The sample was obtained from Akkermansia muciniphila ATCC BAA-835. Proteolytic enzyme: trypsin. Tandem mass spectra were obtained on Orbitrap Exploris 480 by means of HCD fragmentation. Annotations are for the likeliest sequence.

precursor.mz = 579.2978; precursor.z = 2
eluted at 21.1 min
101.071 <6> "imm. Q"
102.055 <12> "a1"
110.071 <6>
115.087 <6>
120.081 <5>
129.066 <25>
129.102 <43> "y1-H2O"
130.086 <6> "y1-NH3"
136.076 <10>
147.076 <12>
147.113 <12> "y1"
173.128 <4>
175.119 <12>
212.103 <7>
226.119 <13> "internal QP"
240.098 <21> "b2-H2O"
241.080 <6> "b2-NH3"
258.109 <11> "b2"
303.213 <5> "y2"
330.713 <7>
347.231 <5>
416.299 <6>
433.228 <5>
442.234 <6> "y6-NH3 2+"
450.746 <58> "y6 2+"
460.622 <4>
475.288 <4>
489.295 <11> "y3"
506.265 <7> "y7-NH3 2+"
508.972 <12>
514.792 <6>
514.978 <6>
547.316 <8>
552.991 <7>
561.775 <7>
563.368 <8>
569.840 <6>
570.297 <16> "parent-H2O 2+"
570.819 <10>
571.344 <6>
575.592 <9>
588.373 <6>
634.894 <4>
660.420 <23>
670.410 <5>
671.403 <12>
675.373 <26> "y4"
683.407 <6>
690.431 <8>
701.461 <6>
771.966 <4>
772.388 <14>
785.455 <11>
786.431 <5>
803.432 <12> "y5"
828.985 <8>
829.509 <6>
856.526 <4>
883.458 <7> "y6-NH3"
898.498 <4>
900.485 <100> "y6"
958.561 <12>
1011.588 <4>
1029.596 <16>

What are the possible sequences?
EQPQWWRK
Estimated confidence: 0.99
Probably mixed in: KAEQLLQSLK (2+), giving y3 347.231, y4 475.288, y5 588.373, b6 683.407, y6 701.461, y7 829.509, b8 898.498, y8 958.561, b9 1011.588, y9 1029.596